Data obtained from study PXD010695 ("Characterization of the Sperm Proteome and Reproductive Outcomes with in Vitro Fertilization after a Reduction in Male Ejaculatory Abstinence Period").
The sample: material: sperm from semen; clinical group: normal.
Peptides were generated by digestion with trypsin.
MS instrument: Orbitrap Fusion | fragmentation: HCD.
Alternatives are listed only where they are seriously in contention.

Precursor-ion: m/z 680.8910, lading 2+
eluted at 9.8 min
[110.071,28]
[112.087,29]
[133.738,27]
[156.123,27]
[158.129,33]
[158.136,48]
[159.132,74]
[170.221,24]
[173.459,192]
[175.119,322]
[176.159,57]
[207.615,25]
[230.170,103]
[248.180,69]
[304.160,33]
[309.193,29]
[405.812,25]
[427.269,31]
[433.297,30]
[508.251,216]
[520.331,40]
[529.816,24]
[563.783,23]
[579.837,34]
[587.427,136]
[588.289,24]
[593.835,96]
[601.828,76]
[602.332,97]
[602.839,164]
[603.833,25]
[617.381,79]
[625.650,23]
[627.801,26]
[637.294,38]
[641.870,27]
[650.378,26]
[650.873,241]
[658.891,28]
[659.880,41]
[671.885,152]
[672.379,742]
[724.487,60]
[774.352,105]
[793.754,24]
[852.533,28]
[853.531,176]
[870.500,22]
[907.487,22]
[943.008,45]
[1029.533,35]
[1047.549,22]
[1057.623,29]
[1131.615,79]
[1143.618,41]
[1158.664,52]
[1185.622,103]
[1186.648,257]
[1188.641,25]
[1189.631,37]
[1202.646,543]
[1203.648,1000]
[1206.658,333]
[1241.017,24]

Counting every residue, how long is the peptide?
The peptide is 7 residues long.

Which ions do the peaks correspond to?
175.119  y1+
304.160  y2+
508.251  y4+
637.294  y5+
774.352  y6+
587.427  b1+
724.487  b2+
853.531  b3+
1057.623  b5+
593.835  b6++
671.885  prec-H2O++
672.379  prec-NH3++
110.071  H immonium
112.087  R-NH3 immonium
230.170  cleaved tag

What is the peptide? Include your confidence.
1) [TMT6plex]-K[TMT6plex]HEGFER (0.98)